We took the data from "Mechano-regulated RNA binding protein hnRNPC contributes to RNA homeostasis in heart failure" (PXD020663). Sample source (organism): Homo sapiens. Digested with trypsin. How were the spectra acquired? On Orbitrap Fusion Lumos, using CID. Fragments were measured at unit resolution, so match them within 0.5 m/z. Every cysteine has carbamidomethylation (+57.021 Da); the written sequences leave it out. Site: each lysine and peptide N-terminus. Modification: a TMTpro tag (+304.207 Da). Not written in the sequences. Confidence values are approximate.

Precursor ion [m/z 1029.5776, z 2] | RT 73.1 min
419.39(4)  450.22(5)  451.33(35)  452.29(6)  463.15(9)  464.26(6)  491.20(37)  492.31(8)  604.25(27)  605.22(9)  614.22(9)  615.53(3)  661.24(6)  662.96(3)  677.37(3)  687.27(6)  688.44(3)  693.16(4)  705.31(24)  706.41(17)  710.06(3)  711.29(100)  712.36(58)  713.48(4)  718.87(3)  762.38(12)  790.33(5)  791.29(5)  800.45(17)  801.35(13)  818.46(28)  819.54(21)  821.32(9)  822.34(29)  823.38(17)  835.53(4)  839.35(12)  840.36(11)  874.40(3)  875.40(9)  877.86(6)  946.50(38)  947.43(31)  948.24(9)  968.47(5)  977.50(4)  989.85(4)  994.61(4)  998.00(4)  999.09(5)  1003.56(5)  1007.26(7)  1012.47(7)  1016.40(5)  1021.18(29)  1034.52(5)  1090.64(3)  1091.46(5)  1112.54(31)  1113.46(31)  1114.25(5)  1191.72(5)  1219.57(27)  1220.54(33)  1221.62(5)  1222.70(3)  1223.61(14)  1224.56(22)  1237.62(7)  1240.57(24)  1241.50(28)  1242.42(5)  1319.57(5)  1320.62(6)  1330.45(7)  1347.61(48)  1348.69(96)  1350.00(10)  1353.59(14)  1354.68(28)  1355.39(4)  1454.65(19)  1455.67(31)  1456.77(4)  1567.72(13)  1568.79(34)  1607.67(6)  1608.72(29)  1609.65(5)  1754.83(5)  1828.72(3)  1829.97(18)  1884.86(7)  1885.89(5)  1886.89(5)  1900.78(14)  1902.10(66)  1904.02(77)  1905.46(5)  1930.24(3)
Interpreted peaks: y1 (451.33), y1 iso1 (452.29), a1 (463.15), b1 (491.20), b1 iso1 (492.31), b2 (604.25), b2 iso1 (605.22), y2 (614.22), b3-H2O (687.27), b3-H2O iso1 (688.44), b3 (705.31), y3 (711.29), y3 iso1 (712.36), b4-H2O (800.45), b4 (818.46), y4-H2O (821.32), y4-NH3 (822.34), y4-NH3 iso1 (823.38), y4 (839.35), b5 (946.50), y5 (968.47), b6-NH3 (1016.40), b7 (1090.64), y7 (1112.54), b8 (1219.57), y8-NH3 (1223.61), y8 (1240.57), b9 (1347.61), y9 (1353.59), y10 (1454.65), y11 (1567.72), b11 (1607.67)
Possible peptides:
#1 WLTIQSGEQPYK (0.99)
Formula: C83[13C]14H150N18[15N]4O26 | Mass error: -1.8 ppm | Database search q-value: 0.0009 | Organism: Homo sapiens | Measured neutral mass: 2057.141 Da